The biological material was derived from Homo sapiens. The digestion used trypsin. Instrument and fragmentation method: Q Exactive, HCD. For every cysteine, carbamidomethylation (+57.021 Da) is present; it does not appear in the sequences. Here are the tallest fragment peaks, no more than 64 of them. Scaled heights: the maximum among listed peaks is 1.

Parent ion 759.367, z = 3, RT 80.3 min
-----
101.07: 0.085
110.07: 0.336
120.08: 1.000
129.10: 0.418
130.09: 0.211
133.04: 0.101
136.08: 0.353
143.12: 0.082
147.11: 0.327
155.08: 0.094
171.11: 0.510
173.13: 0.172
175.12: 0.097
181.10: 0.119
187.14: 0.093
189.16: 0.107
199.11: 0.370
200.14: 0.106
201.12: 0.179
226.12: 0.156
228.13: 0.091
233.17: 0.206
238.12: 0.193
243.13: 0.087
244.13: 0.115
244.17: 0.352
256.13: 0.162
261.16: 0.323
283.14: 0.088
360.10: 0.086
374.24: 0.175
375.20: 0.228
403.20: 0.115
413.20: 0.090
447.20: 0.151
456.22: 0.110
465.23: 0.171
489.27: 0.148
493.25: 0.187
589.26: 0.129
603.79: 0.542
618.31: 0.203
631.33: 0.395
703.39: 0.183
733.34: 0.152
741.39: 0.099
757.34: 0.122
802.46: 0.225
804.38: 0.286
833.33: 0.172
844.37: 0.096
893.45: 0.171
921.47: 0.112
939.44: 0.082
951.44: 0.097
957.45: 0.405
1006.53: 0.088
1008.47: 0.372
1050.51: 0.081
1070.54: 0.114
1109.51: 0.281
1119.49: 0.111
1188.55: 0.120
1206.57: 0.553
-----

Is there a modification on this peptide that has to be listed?
Yes: oxidation on M1 and a diglycine remnant of ubiquitin on K3.

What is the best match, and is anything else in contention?
M[Oxidation]GK[GG]YFSLIPTGFADEDINK
Confidence in the match: very high, 99%

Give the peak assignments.
120.08 [imm F] | 129.10 [y1-18] | 130.09 [y1-17] | 136.08 [imm Y] | 147.11 [y1] | 171.11 [internal PT-28] | 173.13 [internal SL-28] | 181.10 [internal PT-18] | 199.11 [internal PT] | 200.14 [internal IN-28] | 201.12 [internal SL] | 228.13 [internal IN] | 238.12 [internal PTG-18] | 244.13 [y2-17] | 256.13 [internal PTG] | 261.16 [y2] | 360.10 [internal DED] | 374.24 [y3] | 403.20 [internal PTGF] | 447.20 [b3] | 489.27 [y4] | 589.26 [internal PTGFAD] | 603.79 [y11^2] | 618.31 [y5] | 733.34 [y6] | 757.34 [b5] | 804.38 [y7] | 844.37 [b6] | 893.45 [b7-64] | 939.44 [b7-18] | 951.44 [y8] | 957.45 [b7] | 1008.47 [y9] | 1070.54 [b8] | 1109.51 [y10] | 1188.55 [y11-18] | 1206.57 [y11]

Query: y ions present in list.
y1, y2, y3, y4, y5, y6, y7, y8, y9, y10 and y11.

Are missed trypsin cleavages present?
Zero missed sites.

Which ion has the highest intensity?
Ion: imm F. m/z: 120.08. Corresponds to the immonium ion of phenylalanine.

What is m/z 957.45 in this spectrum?
The ion b7 gives the peak at m/z 957.45; it corresponds to the first 7 residues (MGKYFSL), charge 1+.